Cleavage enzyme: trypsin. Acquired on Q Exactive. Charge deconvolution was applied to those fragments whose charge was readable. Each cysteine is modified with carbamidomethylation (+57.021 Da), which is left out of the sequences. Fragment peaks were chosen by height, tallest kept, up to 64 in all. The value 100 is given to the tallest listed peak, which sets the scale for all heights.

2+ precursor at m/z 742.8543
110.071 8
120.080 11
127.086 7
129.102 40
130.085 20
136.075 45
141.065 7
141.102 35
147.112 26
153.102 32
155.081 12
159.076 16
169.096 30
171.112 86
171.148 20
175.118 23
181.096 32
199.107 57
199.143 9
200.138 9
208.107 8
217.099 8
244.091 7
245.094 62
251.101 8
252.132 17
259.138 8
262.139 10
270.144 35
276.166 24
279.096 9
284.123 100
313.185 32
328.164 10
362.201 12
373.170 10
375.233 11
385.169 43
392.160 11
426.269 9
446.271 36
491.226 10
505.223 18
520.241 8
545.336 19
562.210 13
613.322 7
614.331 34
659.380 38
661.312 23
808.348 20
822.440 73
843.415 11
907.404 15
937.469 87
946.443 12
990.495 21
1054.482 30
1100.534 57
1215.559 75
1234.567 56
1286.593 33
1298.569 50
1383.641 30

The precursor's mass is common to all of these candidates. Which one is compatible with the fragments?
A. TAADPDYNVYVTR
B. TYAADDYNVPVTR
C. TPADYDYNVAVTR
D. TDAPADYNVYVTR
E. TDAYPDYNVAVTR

It's C: TPADYDYNVAVTR.

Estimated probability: 99%
Peak labels: 175.12: y1; 276.17: y2; 375.23: y3; 446.27: y4; 545.34: y5; 659.38: y6; 822.44: y7; 937.47: y8; 1100.53: y9; 1215.56: y10; 1286.59: y11; 1383.64: y12; 199.11: b2; 270.14: b3; 385.17: b4; 259.14: y2-NH3; 181.10: b2-H2O; 252.13: b3-H2O; 171.11: a2; 141.10: int PA-CO; 169.10: int PA; 251.10: int DY-CO; 279.10: int DY; 284.12: int PAD; 562.21: int PADYD; 136.08: imm(Y)